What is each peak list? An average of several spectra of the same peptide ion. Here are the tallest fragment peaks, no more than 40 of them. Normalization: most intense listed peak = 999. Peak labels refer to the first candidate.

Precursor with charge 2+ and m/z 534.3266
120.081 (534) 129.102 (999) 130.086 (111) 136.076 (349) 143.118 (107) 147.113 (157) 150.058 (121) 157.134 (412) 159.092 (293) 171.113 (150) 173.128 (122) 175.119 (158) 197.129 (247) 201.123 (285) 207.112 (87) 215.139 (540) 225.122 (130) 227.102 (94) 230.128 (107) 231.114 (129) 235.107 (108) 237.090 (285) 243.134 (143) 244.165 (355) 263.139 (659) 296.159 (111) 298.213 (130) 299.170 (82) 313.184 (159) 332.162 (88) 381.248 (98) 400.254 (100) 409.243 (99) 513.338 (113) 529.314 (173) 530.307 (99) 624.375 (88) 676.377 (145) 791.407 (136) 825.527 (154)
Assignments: 244.165 y2+ +KP, 400.254 y4+ +GV, 513.338 y5+ +I, 825.527 y8+ +ALQ, 243.134 b2+ +EL, 624.375 y6-NH3+, 225.122 b2-H2O+, 296.159 b3-H2O+, 409.243 b4-H2O+, 215.139 a2+, 298.213 LAL internal, 299.170 QIG internal, 313.184 ALQ internal
Candidate: ELALQIGVKP 90%
Modifications: none
Explained intensity: 26%
Residues the ladder does not order: E1-L2, A3-Q5, G7-V8, K9-P10

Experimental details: Organism(s): Escherichia coli. Fragmentation by HCD.